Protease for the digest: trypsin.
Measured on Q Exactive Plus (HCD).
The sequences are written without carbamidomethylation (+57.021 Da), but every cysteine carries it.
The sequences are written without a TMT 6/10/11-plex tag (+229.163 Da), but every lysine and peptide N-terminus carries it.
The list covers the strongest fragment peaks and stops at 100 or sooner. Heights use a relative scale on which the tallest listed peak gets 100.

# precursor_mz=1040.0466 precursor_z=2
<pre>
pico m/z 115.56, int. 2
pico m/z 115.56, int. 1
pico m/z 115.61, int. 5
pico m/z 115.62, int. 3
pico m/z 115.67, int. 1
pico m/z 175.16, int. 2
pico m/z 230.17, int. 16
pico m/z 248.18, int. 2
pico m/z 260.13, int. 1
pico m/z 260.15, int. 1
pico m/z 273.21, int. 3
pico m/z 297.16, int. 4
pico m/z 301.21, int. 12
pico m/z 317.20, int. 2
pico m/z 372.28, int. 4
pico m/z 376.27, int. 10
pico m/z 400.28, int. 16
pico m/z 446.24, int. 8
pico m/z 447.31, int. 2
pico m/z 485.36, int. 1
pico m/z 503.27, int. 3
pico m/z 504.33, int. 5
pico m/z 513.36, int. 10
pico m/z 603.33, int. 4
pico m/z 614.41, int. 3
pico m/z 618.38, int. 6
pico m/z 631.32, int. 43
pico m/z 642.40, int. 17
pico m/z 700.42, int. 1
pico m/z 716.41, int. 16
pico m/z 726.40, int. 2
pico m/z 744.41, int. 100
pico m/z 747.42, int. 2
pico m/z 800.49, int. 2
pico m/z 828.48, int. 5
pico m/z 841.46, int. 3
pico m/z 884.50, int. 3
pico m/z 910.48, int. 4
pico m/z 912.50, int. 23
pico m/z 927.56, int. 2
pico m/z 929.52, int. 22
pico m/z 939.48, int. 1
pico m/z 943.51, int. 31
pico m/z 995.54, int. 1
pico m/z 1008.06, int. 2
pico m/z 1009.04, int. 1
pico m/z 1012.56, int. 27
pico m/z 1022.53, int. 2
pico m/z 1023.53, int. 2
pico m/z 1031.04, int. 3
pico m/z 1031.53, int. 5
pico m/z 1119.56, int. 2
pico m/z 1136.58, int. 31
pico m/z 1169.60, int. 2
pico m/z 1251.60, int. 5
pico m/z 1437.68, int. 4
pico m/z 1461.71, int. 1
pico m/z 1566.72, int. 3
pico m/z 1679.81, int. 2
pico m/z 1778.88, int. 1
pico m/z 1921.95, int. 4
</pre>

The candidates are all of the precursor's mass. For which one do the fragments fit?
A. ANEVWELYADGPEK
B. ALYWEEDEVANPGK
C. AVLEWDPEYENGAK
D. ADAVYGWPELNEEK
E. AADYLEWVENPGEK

Select C (AVLEWDPEYENGAK). Matched b and y ions by option: 3 for A, 3 for B, 20 for C, 3 for D and 3 for E.

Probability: 0.99
Ion assignments: y1 (376.27); y2 (447.31); y3 (504.33); y4 (618.38); y5 (747.42); y6 (910.48); y8 (1136.58); y9 (1251.60); y10 (1437.68); y11 (1566.72); y12 (1679.81); y13 (1778.88); b1 (301.21); b2 (400.28); b3 (513.36); b4 (642.40); b5 (828.48); b6 (943.51); b8 (1169.60); b10 (1461.71); y8-NH3 (1119.56); a1 (273.21); a2 (372.28); a3 (485.36); a4 (614.41); a5 (800.49); prec-H2O 2+ (1031.04); prec-NH3 2+ (1031.53); intact tag (230.17)